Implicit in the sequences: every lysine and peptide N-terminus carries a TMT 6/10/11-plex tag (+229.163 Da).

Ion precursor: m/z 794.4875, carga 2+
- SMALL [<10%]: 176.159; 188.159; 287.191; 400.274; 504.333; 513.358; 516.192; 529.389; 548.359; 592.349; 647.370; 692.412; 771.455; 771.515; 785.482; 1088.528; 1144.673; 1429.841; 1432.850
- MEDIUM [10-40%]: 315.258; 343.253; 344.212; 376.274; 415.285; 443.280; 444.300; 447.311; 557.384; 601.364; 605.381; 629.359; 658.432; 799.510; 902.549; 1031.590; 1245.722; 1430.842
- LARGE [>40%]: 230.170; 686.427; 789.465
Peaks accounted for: 376.274 y(1)+ +K, 447.311 y(2)+ +A, 548.359 y(3)+ +T, 605.381 y(4)+ +G, 692.412 y(5)+ +S, 789.465 y(6)+ +P, 902.549 y(7)+ +L, 1031.590 y(8)+ +E, 1144.673 y(9)+ +L, 1245.722 y(10)+ +T, 343.253 b(1)+ +L, 444.300 b(2)+ +T, 557.384 b(3)+ +L, 686.427 b(4)+ +E, 799.510 b(5)+ +L, 771.455 y(6)-H2O+, 315.258 a(1)+, 529.389 a(3)+, 658.432 a(4)+, 771.515 a(5)+, 785.482 p-H2O++, 230.170 cleaved tag
Best hit: LTLELPSGTAK [confident]
Formula: C66[13C]8H128N14[15N]2O21; Calculated monoisotopic mass: 1586.9649 Da; Precursor error: -2.8 ppm; Bond coverage: 10 of 10; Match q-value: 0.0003; Residues the ladder does not order: none

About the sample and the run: Species of origin: Drosophila melanogaster. Experimental condition: run type: fraction series; strain: w1118; material: thorax (skeletal muscle), male; mixed conditions: age 1 week and 8 weeks; fraction: 4. The proteins underwent trypsin digestion. Fragment spectra were generated by HCD and measured on Orbitrap Fusion.